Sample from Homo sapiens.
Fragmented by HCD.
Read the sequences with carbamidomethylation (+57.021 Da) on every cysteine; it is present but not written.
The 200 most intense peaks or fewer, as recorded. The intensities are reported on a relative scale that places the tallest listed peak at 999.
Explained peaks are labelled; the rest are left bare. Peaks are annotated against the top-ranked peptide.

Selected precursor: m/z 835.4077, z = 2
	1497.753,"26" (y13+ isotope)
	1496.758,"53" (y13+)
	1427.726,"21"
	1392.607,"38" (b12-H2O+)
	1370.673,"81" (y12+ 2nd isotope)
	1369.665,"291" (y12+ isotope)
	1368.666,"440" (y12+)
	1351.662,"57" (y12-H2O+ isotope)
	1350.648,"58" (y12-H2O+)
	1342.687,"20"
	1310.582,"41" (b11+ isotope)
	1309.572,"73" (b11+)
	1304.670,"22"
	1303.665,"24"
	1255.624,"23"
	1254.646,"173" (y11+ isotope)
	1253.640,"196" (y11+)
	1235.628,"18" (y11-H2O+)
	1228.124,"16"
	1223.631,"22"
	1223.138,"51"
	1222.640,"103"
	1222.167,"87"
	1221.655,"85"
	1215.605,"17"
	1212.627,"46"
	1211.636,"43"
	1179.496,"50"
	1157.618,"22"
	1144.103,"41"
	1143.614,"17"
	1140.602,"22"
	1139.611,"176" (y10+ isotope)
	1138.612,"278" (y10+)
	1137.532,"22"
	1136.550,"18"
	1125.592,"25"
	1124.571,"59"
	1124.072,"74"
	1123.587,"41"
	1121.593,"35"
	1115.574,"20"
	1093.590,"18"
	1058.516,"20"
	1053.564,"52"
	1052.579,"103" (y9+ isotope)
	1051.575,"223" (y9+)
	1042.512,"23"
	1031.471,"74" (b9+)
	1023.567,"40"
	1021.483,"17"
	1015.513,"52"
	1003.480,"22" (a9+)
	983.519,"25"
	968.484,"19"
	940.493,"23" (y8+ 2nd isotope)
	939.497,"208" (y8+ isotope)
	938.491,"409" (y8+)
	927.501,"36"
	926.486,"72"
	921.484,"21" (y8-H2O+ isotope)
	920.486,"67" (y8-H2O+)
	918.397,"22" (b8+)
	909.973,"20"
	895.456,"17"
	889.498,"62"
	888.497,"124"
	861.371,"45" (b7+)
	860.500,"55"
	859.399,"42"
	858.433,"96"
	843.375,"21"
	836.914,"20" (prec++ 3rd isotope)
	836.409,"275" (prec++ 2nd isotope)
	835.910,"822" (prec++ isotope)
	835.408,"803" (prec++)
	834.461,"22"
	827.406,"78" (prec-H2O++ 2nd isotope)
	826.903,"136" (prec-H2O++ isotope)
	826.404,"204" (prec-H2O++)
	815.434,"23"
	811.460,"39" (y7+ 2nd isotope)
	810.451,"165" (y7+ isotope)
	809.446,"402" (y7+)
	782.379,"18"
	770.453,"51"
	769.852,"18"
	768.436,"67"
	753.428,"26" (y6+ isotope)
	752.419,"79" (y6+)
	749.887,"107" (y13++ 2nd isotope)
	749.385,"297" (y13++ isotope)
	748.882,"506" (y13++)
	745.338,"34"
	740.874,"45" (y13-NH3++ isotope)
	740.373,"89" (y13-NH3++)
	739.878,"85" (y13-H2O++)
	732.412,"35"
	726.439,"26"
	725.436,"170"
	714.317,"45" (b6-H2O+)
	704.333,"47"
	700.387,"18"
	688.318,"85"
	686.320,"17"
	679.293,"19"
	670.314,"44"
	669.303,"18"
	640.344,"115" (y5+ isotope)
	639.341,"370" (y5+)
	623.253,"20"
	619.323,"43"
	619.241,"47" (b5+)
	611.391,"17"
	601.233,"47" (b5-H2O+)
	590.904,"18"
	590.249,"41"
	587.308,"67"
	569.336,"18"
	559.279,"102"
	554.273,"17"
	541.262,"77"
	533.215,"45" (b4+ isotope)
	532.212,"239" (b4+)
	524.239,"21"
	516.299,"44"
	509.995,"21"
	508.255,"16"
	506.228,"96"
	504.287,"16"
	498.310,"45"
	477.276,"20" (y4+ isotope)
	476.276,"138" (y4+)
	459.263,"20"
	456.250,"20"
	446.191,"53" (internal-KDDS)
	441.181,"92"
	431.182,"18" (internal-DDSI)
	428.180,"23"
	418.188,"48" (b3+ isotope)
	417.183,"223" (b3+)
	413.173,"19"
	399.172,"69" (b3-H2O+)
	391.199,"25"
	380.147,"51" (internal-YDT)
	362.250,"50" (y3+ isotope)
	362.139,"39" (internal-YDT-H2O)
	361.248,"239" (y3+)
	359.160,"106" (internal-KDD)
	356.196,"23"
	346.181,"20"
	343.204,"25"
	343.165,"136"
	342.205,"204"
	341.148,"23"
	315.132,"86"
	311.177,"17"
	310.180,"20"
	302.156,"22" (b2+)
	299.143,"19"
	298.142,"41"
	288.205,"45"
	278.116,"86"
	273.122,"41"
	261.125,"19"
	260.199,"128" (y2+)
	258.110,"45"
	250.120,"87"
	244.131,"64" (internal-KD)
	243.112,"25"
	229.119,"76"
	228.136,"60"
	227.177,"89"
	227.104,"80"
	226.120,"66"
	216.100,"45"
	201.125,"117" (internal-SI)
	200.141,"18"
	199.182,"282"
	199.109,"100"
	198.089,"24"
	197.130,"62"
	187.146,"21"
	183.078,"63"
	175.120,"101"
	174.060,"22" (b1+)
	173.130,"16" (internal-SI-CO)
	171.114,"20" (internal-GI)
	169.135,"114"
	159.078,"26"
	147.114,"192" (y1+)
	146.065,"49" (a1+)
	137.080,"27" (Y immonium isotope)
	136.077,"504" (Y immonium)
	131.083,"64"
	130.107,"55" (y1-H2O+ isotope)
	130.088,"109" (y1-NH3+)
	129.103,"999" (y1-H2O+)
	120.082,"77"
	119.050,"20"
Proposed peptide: [+42.0106]-MKDDSIEGIYDTLK
Estimated probability: 99%
Alternatives: none
Mods: acetylation on the N-terminus
Chemical formula: C72H116N16O27S
Calculated mass: 1668.7917 Da
Precursor mass error: +5.5 ppm
Explained intensity: 67%
Bond coverage: 13 of 13
Protein's organism: Homo sapiens
Stretches of unproven order: none